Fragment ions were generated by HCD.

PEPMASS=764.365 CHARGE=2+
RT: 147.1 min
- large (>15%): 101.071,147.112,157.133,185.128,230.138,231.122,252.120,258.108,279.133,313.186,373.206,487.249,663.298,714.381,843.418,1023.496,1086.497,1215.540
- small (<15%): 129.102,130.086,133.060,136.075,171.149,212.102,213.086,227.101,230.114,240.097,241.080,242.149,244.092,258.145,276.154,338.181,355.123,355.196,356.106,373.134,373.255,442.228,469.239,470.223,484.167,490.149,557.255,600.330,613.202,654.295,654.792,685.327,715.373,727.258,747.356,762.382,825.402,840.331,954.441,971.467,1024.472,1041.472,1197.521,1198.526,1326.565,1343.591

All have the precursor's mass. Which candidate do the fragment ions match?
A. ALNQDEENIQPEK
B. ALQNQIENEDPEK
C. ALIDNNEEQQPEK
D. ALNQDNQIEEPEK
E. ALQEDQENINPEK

E, that is, ALQEDQENINPEK. Ion types: b and y; matched: 5 for A, 7 for B, 5 for C, 5 for D and 16 for E.

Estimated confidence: confident, 99%
Peaks accounted for:
imm(Q)	101.071
y_1-H2O	129.102
y_1-NH3	130.086
y_1	147.112
a_2	157.133
b_2	185.128
int. NP	212.102
int. PE	227.101
int. QE-CO	230.114
int. QE-H2O	240.097
int. LQ	242.149
int. DQ	244.092
int. QE	258.108
y_2-H2O	258.145
y_2	276.154
b_3	313.186
int. QED-H2O	355.123
y_3-H2O	355.196
int. QED	373.134
y_3	373.206
b_4	442.228
y_4-H2O	469.239
y_4-NH3	470.223
y_4	487.249
b_5	557.255
y_5	600.330
y_11-H2O^2+	663.298
y_6	714.381
y_7-H2O	825.402
y_7	843.418
y_8-NH3	954.441
y_8	971.467
b_9	1041.472
y_9	1086.497
y_10-H2O	1197.521
y_10-NH3	1198.526
y_10	1215.540
y_11-NH3	1326.565
y_11	1343.591